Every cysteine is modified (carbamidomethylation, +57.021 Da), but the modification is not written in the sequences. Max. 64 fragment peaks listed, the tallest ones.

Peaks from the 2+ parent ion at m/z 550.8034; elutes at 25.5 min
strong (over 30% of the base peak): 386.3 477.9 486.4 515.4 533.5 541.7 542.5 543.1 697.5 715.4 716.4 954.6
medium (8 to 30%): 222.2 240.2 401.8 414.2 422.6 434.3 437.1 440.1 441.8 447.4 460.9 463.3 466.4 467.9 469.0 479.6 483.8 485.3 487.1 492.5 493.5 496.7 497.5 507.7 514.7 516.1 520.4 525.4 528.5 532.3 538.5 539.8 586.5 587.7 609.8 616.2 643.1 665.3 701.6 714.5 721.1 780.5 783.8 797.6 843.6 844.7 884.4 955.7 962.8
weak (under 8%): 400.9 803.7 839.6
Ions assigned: 485.3 y5, 586.5 y6 +T, 715.4 y7 +E, 843.6 y8 +K, 487.1 y9^2+ +E, 954.6 b10, 240.2 b3-H2O, 386.3 y4 or b4, 477.9 b10^2+ or y9-H2O^2+, 515.4 y10^2+ or b5, 541.7 parent-H2O^2+, 716.4 y7 isotope, 955.7 b10 isotope
Rank 1: AGEKETVPAAK, probability 0.99
Chemical formula: C47H81N13O17
Error: +4.5 ppm
Intensity explained: 40%
Bond coverage: 6 of 10
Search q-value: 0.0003
Residues whose order the peaks leave open: A1-G2, V7-A10

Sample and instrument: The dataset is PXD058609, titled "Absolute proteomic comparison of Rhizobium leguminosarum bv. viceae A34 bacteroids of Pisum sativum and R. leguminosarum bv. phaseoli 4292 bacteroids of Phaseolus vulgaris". The sample: material: root nodule bacteroids. Proteolysis: trypsin. Peptides were fragmented with CID and the spectra were recorded on LTQ Orbitrap. Fragment m/z values are accurate only to about 0.5.